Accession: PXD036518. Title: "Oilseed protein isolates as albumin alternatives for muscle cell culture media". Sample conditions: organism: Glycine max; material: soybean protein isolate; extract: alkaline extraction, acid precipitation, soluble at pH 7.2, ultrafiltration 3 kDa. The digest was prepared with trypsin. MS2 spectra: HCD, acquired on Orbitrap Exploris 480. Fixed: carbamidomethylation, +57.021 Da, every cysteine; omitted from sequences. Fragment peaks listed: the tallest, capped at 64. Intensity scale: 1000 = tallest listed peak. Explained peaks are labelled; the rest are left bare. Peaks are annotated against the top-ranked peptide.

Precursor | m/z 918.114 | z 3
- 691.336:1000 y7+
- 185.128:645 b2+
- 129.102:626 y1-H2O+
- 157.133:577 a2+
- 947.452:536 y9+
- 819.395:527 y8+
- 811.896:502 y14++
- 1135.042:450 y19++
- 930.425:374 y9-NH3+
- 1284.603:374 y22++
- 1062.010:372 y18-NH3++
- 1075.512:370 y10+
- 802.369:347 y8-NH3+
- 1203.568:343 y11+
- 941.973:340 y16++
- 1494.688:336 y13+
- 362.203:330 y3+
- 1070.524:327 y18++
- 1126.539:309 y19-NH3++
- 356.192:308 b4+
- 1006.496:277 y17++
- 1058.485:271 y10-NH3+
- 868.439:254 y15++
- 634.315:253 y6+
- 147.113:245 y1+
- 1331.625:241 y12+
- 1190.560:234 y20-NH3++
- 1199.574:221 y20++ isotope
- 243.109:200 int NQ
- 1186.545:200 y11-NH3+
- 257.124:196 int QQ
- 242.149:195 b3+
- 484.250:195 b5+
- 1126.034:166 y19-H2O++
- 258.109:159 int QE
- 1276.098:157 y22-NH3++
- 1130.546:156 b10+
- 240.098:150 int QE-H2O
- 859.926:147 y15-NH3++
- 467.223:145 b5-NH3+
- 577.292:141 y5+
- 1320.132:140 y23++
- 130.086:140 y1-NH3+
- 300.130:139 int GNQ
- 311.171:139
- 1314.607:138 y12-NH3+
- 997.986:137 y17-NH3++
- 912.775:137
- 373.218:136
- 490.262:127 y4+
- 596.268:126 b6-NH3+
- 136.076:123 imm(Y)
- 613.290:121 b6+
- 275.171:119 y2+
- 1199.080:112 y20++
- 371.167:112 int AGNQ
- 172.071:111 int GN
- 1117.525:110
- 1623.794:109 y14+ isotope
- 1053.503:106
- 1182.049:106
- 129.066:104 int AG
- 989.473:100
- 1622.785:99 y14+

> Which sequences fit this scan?
#1 LAGNQEQEFLKYQQQQQGGSQSQK, 99%

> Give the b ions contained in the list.
b2, b3, b4, b5, b6 and b10.